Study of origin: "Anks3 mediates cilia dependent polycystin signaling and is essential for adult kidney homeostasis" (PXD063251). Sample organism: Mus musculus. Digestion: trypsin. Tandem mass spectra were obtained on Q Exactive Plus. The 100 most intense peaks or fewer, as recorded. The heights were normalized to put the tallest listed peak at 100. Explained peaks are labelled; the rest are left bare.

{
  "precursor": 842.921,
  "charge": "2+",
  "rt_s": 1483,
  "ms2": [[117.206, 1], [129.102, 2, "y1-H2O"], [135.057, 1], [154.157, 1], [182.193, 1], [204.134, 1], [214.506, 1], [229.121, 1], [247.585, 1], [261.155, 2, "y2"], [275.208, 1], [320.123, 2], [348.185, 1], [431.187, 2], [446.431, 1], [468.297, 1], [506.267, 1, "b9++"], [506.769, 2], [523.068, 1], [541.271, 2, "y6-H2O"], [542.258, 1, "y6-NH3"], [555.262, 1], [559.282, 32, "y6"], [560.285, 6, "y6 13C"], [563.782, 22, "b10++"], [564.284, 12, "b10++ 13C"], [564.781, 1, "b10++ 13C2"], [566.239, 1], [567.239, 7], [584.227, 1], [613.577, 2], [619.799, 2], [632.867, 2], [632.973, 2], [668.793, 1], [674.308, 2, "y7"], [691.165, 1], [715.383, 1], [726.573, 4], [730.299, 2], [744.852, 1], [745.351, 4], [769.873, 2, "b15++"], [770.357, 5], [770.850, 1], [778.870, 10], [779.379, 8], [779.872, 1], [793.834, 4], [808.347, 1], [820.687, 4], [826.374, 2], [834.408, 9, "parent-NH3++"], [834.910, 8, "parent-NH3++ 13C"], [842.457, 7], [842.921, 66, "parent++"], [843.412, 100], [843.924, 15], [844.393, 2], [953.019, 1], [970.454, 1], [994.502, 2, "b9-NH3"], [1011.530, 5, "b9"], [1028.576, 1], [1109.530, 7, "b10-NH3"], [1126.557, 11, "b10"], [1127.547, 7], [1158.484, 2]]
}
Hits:
* RITRPGNTDDPSGGNK [very likely, 90%]
Mods: none
Calculated monoisotopic mass: 1683.8289 Da
Bond coverage: 4 of 15
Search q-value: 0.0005
Organism: Mus musculus
Measured neutral mass: 1683.827 Da